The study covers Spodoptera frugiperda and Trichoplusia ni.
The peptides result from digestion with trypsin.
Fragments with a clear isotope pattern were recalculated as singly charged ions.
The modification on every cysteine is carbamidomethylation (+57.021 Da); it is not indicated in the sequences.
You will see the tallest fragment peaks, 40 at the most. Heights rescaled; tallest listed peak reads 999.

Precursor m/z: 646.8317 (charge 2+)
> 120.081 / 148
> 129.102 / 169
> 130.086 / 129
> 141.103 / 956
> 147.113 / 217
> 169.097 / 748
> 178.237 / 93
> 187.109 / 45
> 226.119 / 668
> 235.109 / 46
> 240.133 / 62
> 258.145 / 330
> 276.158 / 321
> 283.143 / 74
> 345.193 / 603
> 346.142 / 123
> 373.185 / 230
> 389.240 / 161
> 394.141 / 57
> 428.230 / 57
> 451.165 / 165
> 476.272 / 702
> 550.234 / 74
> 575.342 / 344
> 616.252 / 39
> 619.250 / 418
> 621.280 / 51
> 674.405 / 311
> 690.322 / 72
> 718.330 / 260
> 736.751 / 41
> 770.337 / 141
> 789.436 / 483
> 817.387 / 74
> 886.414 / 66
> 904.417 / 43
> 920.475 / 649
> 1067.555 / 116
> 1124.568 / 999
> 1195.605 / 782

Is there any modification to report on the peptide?
No, there is none to report.

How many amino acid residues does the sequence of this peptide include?
The peptide is 12 residues long.

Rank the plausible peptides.
PAGFMDVVSIEK
P(correct): 0.99

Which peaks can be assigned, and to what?
imm. F at 120.08, y1-H2O at 129.10, y1-NH3 at 130.09, a2 at 141.10, y1 at 147.11, b2 at 169.10, int. VS at 187.11, b3 at 226.12, y2-H2O at 258.15, y2 at 276.16, a4 at 345.19, int. MDV at 346.14, b4 at 373.19, y3 at 389.24, int. FMD at 394.14, int. GFMD at 451.17, y4 at 476.27, y5 at 575.34, b6 at 619.25, y6 at 674.41, b7 at 718.33, y7 at 789.44, b8 at 817.39, b9-H2O at 886.41, b9 at 904.42, y8 at 920.48, y9 at 1067.56, y10 at 1124.57, y11 at 1195.61

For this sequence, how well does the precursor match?
Calculation gives m/z 646.8314, hence an error of +0.5 ppm.

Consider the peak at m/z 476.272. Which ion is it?
m/z 476.272 is y4: the last 4 residues (SIEK), charge 1+.

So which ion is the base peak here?
The ion y10 accounts for m/z 1124.568: the last 10 residues (GFMDVVSIEK), charge 1+.

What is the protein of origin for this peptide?
Small ribosomal subunit protein eS4 (RpS4, Q95V34, Spodoptera frugiperda), residues 83 to 94 (not unique: other genes encoding it, 2).